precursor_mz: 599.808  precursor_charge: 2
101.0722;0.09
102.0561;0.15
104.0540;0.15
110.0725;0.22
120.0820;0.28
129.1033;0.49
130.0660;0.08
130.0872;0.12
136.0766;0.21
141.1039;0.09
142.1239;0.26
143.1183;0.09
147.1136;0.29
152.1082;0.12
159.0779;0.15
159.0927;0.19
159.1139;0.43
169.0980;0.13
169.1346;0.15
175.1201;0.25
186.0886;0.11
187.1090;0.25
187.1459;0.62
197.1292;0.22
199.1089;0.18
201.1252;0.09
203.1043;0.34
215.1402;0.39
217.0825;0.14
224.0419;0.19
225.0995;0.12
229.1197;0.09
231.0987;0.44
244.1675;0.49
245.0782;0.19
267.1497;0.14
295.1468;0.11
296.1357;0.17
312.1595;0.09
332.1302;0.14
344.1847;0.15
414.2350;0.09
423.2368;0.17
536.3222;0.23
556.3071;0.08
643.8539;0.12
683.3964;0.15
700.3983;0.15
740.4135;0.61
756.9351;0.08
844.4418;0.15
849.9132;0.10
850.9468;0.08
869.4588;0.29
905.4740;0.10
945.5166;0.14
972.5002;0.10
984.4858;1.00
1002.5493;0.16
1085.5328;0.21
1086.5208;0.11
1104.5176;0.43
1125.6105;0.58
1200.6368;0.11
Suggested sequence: LTDEGFITFR, probability 0.99
PTMs: none
Chemical formula: C55H83N13O17
Cleavages seen: 8 of 9
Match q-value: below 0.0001
Measured neutral mass: 1197.601 Da
Fragment assignments: y1 (175.1201), y3 (423.2368), y4 (536.3222), y5 (683.3964), y6 (740.4135), y7 (869.4588), y8 (984.4858), y9 (1085.5328), b2 (215.1402), b2-18 (197.1292), b3-18 (312.1595), a2 (187.1459), Imm-E (102.0561), Imm-F (120.0820)

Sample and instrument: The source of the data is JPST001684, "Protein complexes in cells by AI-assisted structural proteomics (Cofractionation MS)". This one is from Bacillus subtilis subsp. subtilis str. 168. The digestion used trypsin. Which instrument? Q Exactive.